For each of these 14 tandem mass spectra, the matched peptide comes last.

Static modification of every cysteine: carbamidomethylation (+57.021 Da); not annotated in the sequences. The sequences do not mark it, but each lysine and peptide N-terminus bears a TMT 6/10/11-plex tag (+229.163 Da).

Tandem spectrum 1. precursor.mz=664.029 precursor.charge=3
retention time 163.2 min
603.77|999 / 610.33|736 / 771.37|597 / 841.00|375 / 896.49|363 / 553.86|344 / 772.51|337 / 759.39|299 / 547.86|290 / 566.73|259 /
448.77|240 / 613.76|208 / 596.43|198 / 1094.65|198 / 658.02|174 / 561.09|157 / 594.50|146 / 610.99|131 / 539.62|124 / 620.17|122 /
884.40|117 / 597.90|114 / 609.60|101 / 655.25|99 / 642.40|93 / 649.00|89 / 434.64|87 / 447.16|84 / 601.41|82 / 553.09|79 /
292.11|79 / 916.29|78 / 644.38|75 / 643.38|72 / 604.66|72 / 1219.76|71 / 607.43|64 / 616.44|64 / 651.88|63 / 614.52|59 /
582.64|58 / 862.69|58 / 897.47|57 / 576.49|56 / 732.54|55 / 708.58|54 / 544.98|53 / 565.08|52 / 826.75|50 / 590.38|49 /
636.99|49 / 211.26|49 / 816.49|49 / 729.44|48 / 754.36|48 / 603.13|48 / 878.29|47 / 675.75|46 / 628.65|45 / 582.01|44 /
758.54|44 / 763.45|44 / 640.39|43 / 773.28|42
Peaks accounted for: y2-H2O 292.11, y3 447.16, b6 2+ 448.77, y9 2+ 547.86, b8 2+ 553.86, b13 3+ 561.09, b9-H2O 2+ 601.41, b14 3+ 603.77, b9 2+ 610.33, b4 644.38, precursor-H2O 3+ 658.02, b11 2+ 708.58, y6-NH3 754.36, b5 759.39, b12-H2O 2+ 763.45, y6 771.37, b13 2+ 841.00, y7 884.40, b6 896.49, b6 isotope 897.47, y9 1094.65, b9 1219.76
Candidate peptides:
  MIGLDHPLIPVQHQY [0.99]
Modifications: only the fixed ones | Protein match: Dimethylglycine dehydrogenase, mitochondrial (Dmgdh, Q63342) | Residues: 251-265 | Protein's organism: Rattus norvegicus | Observed mass: 1989.065 Da

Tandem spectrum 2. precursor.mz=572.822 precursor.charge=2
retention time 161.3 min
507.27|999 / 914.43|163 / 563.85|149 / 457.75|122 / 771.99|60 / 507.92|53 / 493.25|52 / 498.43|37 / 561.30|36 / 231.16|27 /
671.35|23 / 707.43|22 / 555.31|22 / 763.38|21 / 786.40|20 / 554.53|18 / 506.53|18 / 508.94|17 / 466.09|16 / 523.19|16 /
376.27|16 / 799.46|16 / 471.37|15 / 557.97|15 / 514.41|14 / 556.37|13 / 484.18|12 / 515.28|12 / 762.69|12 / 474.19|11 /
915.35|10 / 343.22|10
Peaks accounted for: y2 231.16, precursor-H2O 2+ 563.85, b4 671.35, b5 786.40, b6 914.43, b6 isotope 915.35
Candidate peptides:
  LQEADQVL [0.99]
Modifications: only the fixed ones | Protein match: Golgin subfamily A member 5 (Golga5, Q3ZU82) | Residues: 306-313 | Protein's organism: Rattus norvegicus | Observed mass: 1143.629 Da

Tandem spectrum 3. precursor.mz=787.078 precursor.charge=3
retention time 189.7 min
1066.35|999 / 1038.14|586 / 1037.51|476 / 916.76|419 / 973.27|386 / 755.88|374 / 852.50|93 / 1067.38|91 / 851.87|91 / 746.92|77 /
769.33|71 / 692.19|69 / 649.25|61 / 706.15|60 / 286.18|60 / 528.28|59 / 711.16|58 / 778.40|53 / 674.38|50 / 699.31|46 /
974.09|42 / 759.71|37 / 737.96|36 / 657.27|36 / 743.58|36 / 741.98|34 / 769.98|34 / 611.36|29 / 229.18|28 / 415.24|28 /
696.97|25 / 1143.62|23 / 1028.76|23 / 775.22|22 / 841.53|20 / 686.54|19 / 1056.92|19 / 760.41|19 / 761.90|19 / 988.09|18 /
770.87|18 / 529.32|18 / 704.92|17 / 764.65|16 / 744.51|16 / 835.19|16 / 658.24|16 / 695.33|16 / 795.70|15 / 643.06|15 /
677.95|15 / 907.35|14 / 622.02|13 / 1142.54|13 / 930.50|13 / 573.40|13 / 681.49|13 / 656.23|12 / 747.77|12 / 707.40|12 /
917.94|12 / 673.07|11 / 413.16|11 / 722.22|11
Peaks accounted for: y2 229.18, y3 286.18, y4 415.24, y5 528.28, y5 isotope 529.32, y6 657.27, y6 isotope 658.24, y8 841.53, b11 2+ 851.87, b12 2+ 916.76, b13 2+ 973.27, b14 2+ 1037.51, b15 2+ 1066.35
Candidate peptides:
  KLDDQSEDEALELEGPL [0.99]
Modifications: only the fixed ones | Protein match: FERM domain containing kindlin 2 (Fermt2, A0A8I6G699) | Residues: 390-406 | Protein's organism: Rattus norvegicus | Observed mass: 2358.212 Da

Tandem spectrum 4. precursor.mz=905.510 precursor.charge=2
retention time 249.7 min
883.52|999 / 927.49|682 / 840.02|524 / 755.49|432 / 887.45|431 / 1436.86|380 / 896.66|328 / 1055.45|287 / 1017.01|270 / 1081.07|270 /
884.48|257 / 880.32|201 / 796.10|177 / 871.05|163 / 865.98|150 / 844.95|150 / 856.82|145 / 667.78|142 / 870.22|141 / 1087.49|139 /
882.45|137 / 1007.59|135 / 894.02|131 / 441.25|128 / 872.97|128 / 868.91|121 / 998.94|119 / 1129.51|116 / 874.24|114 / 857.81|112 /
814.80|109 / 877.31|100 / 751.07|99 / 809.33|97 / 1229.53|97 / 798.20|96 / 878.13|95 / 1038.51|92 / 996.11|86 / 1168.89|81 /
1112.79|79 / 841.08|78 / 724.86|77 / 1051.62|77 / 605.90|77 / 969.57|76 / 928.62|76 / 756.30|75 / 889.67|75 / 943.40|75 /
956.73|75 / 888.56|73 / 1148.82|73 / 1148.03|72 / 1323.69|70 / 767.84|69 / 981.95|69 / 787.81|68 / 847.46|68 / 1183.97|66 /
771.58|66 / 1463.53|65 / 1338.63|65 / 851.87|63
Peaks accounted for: b5 755.49, b5 isotope 756.30, b6 883.52, b6 isotope 884.48, precursor-H2O 2+ 896.66, y8 927.49, y8 isotope 928.62, y9-NH3 1038.51, y9 1055.45, b10 1323.69, y12 1338.63, b11 1436.86
Candidate peptides:
  LEGLIQPDDLINQL [0.85]
Modifications: only the fixed ones | Observed mass: 1809.005 Da

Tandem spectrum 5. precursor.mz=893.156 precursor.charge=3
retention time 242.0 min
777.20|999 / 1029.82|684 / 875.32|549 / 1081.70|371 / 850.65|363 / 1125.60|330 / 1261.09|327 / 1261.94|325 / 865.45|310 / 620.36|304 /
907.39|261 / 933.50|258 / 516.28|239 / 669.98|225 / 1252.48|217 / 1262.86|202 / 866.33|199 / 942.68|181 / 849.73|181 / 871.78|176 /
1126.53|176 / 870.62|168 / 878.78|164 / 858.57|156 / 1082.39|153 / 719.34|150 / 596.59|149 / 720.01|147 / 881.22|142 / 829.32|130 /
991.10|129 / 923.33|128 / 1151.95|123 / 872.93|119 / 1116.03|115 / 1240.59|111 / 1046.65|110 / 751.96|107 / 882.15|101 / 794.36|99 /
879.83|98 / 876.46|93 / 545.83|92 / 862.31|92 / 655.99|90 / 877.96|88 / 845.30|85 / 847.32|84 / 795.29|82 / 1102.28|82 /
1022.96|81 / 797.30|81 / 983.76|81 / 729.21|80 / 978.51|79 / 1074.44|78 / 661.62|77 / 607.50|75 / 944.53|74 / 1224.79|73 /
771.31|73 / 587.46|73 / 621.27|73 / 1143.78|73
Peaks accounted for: y4 516.28, b6 2+ 545.83, b7 2+ 596.59, b4 620.36, b4 isotope 621.27, b8 2+ 669.98, b9 2+ or y16-H2O 3+ 719.34, b10 2+ 777.20, y6 or y13 2+ 794.36, b11 2+ 850.65, y7 865.45, y7 isotope 866.33, b12 2+ 907.39, b13 2+ 942.68, y8 978.51, y15 2+ 1029.82, b15 2+ 1081.70, y9 1125.60, y9 isotope 1126.53, y10 1240.59, b18 2+ 1252.48
Candidate peptides:
  FAGDKITFVDFIAYDVLER [0.99]
Modifications: only the fixed ones | Observed mass: 2676.446 Da

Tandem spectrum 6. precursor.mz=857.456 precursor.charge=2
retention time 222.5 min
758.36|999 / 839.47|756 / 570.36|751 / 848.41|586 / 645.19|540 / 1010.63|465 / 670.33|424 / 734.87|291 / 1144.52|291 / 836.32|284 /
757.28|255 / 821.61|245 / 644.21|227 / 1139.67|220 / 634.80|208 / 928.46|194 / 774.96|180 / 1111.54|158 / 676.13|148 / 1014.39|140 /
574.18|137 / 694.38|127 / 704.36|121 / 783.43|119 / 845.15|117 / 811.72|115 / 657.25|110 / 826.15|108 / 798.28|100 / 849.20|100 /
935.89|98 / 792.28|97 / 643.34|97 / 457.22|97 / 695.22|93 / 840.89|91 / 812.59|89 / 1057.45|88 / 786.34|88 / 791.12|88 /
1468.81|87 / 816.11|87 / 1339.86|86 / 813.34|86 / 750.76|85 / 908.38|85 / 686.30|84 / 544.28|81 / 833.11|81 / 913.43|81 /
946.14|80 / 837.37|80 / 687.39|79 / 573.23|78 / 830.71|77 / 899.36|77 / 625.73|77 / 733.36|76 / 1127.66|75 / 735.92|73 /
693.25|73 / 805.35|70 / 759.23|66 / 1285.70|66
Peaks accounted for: b3 457.22, b4 570.36, y6-H2O 686.30, y6 704.36, precursor-H2O 2+ 848.41, b8 1010.63, y10-NH3 1127.66, b9 1139.67, y10 1144.52, b11 1339.86, b12 1468.81
Candidate peptides:
  GVALPETIEEAENL [0.90]
Modifications: only the fixed ones | Observed mass: 1712.897 Da

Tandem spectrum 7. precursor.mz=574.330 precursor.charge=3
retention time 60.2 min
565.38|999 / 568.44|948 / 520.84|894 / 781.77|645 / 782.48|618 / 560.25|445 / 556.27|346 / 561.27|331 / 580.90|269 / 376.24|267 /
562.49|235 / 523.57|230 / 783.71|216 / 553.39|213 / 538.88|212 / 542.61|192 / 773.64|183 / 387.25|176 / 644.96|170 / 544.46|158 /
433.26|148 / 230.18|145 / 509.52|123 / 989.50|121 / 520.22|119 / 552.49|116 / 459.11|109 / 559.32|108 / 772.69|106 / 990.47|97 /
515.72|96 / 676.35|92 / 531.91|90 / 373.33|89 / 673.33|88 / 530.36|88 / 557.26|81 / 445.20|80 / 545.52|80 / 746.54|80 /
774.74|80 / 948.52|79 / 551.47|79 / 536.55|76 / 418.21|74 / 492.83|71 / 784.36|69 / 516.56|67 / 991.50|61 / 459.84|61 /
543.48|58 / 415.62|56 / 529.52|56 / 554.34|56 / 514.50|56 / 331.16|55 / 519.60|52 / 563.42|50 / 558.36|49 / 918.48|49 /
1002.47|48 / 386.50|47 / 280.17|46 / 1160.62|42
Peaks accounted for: y1 376.24, b3 2+ 387.25, y2 433.26, b5 2+ 459.11, b6-H2O 2+ 514.50, b6 2+ 523.57, y8-H2O 2+ 530.36, a1 or y9-NH3 2+ 559.32, b7 2+ 580.90, b8 2+ 644.96, b9 2+ 673.33, y4 676.35, b3 773.64, b3 isotope 774.74, y7 948.52, b7 1160.62
Candidate peptides:
  KGEGSQN(+0.98)QGK [0.98]
Modifications: deamidation on N7 | Protein match: Ribosome-binding protein 1 (Rrbp1, F1M853) | Residues: 561-570 | Protein's organism: Rattus norvegicus | Observed mass: 1719.968 Da

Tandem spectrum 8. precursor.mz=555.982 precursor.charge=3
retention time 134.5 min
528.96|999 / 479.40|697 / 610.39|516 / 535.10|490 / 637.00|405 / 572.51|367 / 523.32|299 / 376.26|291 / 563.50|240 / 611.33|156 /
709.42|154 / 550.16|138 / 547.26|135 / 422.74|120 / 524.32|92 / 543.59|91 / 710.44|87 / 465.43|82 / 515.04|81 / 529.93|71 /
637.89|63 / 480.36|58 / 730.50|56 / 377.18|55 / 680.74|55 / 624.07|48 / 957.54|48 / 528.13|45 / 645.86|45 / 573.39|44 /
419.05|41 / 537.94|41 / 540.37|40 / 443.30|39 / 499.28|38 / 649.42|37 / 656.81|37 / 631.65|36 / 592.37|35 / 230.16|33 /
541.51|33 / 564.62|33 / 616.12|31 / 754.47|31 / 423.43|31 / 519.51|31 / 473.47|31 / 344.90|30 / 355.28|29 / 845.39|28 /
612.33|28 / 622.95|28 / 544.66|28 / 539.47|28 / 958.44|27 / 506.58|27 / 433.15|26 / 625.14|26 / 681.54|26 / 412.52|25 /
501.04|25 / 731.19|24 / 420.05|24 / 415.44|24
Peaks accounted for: y1 376.26, y1 isotope 377.18, b5 2+ 422.74, b6 2+ 479.40, y2 523.32, y2 isotope 524.32, b7 2+ 528.96, precursor-H2O 3+ 550.16, b8-H2O 2+ 563.50, b8 2+ 572.51, y3-H2O 592.37, y3 610.39, y3 isotope 611.33, b9-H2O 2+ 637.00, b9 2+ 645.86, y4 709.42, y4 isotope 710.44, b6 957.54, b6 isotope 958.44
Candidate peptides:
  HSDQFLVSFK [0.99]
Modifications: only the fixed ones | Observed mass: 1664.924 Da

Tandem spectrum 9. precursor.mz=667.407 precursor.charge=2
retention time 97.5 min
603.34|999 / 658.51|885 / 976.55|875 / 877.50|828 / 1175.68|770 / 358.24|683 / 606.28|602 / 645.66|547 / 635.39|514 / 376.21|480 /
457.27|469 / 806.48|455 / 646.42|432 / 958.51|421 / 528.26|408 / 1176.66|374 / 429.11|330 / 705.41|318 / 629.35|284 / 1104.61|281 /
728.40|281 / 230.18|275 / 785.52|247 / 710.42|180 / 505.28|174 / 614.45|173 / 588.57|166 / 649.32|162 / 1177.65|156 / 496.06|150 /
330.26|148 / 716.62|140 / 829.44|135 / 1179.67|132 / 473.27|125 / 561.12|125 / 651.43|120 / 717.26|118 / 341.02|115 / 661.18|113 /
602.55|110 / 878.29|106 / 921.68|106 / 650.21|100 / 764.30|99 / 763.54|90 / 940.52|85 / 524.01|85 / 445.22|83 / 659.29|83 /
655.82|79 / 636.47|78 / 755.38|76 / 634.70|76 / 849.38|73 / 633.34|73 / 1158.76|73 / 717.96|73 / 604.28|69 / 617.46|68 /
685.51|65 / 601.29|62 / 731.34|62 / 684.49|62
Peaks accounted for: a1 330.26, b1 358.24, y1 376.21, b2 457.27, y2 505.28, b3 528.26, a4 601.29, y3 606.28, b4 629.35, precursor-H2O 2+ 658.51, y4 705.41, b5-H2O 710.42, b5 728.40, y5 806.48, b6 829.44, y6 877.50, b7-H2O 940.52, b7 958.51, y7 976.55
Candidate peptides:
  QVATVTEK [0.99]
Modifications: only the fixed ones | Protein match: Proteasome subunit beta type-4 (Psmb4, P34067) | Residues: 232-239 | Protein's organism: Rattus norvegicus | Observed mass: 1332.799 Da

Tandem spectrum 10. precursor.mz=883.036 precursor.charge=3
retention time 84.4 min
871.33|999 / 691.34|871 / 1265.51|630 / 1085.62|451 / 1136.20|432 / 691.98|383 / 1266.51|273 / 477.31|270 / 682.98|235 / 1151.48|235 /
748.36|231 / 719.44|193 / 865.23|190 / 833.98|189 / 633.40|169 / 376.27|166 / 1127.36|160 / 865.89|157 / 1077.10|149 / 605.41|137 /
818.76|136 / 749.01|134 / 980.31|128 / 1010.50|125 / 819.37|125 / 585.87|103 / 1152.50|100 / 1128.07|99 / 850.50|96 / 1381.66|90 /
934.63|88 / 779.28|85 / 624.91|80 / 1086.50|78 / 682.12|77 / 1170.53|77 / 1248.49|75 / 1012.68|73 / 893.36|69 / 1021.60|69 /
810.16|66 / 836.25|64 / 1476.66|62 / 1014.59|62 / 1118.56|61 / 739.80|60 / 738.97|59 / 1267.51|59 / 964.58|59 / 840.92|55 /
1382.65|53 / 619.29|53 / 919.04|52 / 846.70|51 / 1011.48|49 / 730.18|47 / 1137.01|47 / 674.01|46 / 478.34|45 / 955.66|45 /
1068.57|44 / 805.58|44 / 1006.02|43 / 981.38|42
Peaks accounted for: y1 376.27, y2 477.31, y2 isotope 478.34, y7 2+ 585.87, y3 605.41, b4 619.29, b11 2+ 633.40, y9 2+ 691.34, y4 719.44, b13 2+ 738.97, y10 2+ 748.36, b5 779.28, y11 2+ 805.58, b14 2+ 818.76, y12 2+ 833.98, b6 836.25, y5 850.50, b7 893.36, y15 2+ 934.63, b16 2+ 964.58, b8 980.31, b8 isotope 981.38, y6 1010.50, y6 isotope 1011.48, y16 2+ 1014.59, b17 2+ 1021.60, b18 2+ 1085.62, b19 2+ 1136.20, b10 or y19 2+ 1151.48, y7 1170.53, b11-NH3 1248.49, b11 1265.51, b11 isotope 1266.51, y9 1381.66, y9 isotope 1382.65, b13 1476.66
Candidate peptides:
  DGGCCGGSGNNPNCCMNQTK isolated at M+1 [0.99]
Modifications: only the fixed ones | Protein match: Xanthine dehydrogenase/oxidase (Xdh, P22985) | Residues: 165-184 | Protein's organism: Rattus norvegicus | Observed mass: 2646.086 Da (M+1 peak)

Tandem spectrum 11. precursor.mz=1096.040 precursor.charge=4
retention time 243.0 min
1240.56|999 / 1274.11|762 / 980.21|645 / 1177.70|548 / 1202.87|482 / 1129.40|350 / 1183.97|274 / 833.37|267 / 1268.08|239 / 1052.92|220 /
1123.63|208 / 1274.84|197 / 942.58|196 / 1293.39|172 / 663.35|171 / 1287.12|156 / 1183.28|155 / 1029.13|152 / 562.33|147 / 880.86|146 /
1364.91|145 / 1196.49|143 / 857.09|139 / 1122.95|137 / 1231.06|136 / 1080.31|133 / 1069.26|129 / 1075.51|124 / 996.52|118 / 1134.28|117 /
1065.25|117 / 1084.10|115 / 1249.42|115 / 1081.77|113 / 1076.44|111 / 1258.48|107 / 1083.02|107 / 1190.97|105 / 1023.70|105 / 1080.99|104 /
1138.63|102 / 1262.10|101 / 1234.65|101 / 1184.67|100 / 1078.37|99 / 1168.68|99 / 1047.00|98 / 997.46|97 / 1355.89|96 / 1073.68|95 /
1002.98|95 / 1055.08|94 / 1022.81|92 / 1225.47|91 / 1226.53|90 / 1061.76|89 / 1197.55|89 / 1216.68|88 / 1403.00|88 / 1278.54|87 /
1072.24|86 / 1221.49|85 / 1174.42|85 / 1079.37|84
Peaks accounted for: y5 562.33, y6 663.35, y8 833.37, y18 2+ 942.58, b24 3+ 980.21, y9 996.52, y28 3+ or b25 3+ 1029.13, b17 2+ 1134.28, b18 2+ 1183.97, y11 1225.47, b19 2+ 1249.42, b32 3+ 1274.11, b22 2+ 1355.89
Candidate peptides:
  CPHPLTFDVNNTLHLDYVMAAANLFAQTYGLTGSQDR isolated at M+1 [0.90]
Modifications: only the fixed ones | Protein match: Ubiquitin-like modifier-activating enzyme 1 (Uba1, Q5U300) | Residues: 748-784 | Protein's organism: Rattus norvegicus | Observed mass: 4380.131 Da (M+1 peak)

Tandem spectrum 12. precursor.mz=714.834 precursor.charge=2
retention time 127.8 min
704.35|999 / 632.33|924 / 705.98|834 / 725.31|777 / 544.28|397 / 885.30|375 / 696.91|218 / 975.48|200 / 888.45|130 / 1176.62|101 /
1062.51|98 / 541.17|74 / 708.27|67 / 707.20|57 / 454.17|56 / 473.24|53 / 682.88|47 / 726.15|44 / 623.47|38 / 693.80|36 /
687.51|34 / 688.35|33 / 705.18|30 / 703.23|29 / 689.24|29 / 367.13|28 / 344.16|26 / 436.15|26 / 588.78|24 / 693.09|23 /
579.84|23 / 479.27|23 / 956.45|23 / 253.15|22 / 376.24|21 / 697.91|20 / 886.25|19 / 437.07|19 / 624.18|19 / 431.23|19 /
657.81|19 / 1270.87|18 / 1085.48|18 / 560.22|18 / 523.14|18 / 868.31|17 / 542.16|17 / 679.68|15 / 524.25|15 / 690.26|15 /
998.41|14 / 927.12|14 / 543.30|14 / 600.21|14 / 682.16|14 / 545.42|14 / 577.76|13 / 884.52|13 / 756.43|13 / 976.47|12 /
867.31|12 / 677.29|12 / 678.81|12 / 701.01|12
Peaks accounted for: y2 253.15, b1 344.16, y3 367.13, y4-H2O 436.15, y4 454.17, y5 541.17, y5 isotope 542.16, b3 544.28, b3 isotope 545.42, b4 704.35, b4 isotope 705.18, precursor-H2O 2+ 705.98, y7-NH3 708.27, y7 725.31, y7 isotope 726.15, y8 885.30, y8 isotope 886.25, b6 888.45, b7 975.48, b7 isotope 976.47, b8 1062.51, b9 1176.62
Candidate peptides:
  NSLCPSSSNSF [0.99]
Modifications: only the fixed ones | Observed mass: 1427.653 Da

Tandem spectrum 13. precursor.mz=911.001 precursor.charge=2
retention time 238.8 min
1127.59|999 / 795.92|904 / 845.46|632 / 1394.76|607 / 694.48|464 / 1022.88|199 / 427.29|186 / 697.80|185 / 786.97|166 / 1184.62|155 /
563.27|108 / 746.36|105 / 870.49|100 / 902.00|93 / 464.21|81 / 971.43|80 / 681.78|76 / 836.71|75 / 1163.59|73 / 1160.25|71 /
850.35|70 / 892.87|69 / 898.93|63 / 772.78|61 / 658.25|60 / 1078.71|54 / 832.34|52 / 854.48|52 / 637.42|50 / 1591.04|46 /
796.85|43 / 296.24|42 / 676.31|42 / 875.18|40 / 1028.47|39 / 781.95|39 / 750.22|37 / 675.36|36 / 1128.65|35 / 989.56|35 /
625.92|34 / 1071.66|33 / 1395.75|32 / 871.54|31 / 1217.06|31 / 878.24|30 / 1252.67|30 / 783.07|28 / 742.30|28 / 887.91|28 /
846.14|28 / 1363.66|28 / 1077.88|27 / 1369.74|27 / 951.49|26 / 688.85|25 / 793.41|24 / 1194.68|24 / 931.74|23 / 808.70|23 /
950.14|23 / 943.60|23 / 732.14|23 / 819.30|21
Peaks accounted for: y4 427.29, y6 637.42, y7 694.48, b4 742.30, b5 870.49, b5 isotope 871.54, precursor-H2O 2+ 902.00, a6 943.60, b6 971.43, b7 1028.47, b8 1127.59, b8 isotope 1128.65, b9 1184.62, b11 1394.76, b11 isotope 1395.75
Candidate peptides:
  GYYEQTGVGPLPVVL [0.99]
Modifications: only the fixed ones | Observed mass: 1819.987 Da

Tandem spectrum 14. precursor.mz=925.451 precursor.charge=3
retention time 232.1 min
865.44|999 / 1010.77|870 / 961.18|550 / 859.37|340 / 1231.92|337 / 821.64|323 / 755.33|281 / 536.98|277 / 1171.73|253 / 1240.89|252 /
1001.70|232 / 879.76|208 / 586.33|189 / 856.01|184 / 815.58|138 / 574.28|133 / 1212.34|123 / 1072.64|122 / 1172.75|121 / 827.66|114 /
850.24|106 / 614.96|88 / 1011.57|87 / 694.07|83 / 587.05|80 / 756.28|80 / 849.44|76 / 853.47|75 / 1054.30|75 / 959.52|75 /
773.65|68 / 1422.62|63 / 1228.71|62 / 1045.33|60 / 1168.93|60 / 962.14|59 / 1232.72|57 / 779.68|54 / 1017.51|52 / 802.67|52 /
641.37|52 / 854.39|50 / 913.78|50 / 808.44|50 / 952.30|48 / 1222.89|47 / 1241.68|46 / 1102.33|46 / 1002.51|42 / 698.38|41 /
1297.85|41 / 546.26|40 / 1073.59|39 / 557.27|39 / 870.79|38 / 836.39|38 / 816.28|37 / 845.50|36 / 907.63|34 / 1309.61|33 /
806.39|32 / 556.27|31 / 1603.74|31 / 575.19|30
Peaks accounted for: b9 2+ 536.98, b10 2+ 586.33, b11 2+ 614.96, b5 641.37, b13 2+ 694.07, b6 698.38, y7 755.33, y7 isotope 756.28, b15 2+ 815.58, y8-H2O 836.39, b7 845.50, b16 2+ 879.76, b8 959.52, b17 2+ 961.18, b18-H2O 2+ 1001.70, b18 2+ 1010.77, y9 1017.51, b19 2+ 1054.30, b9 1072.64, b9 isotope 1073.59, b10 1171.73, b10 isotope 1172.75, b22 2+ 1212.34, b11 1228.71, b23-H2O 2+ 1231.92, b23 2+ 1240.89, y15 1603.74
Candidate peptides:
  GPSGLGFNIVGGTDQQYVSNDSGIY [0.90]
Modifications: only the fixed ones | Protein match: Synaptojanin-2-binding protein (Synj2bp, Q9WVJ4) | Residues: 19-43 | Protein's organism: Rattus norvegicus | Observed mass: 2773.331 Da

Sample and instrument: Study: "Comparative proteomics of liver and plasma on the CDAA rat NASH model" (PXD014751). The sample under study is from Rattus norvegicus. The proteins were cleaved with trypsin. Acquisition details: instrument Orbitrap Fusion Lumos, fragmentation CID. Fragments were measured at unit resolution, so match them within 0.5 m/z.